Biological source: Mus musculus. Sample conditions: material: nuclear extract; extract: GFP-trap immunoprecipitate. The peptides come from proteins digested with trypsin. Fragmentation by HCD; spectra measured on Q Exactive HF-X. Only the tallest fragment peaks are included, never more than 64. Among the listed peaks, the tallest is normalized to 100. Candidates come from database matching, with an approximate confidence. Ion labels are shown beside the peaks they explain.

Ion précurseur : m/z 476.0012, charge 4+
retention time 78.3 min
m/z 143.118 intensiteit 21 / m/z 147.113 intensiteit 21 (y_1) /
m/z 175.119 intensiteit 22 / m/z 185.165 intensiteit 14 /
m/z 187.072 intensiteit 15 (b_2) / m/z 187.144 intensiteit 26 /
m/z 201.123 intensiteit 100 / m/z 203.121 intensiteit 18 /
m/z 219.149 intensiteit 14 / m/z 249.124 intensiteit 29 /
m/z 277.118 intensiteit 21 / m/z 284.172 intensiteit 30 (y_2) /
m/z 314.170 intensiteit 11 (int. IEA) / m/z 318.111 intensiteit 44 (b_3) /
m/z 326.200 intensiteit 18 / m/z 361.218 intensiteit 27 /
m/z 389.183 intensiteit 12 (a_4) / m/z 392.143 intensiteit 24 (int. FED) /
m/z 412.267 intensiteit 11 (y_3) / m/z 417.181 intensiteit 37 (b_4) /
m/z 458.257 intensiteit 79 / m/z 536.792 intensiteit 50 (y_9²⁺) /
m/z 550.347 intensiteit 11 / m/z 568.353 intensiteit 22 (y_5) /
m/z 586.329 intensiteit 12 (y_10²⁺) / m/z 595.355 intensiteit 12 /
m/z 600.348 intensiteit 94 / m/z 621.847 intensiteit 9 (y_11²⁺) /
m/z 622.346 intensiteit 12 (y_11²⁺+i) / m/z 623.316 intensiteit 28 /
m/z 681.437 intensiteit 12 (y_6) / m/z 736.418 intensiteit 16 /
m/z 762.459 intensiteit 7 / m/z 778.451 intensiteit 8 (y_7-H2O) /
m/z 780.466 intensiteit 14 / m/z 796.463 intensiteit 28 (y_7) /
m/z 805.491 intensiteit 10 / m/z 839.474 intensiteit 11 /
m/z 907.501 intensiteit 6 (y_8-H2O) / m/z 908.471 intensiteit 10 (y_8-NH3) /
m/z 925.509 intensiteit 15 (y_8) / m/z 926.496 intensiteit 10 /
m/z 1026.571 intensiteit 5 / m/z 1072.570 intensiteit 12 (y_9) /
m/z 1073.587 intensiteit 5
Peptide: ADMVIEAVFEDLGVKHK, secure
Formula: C85H137N21O26S | Error: -0.4 ppm | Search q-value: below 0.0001 | Source protein: Trifunctional enzyme subunit alpha, mitochondrial (Hadha, Q8BMS1) | Residues: 441-457 | Organism: Mus musculus | Measured neutral mass: 1899.976 Da | Order not shown by the fragments: A1-D2, I5-E6, G13-V14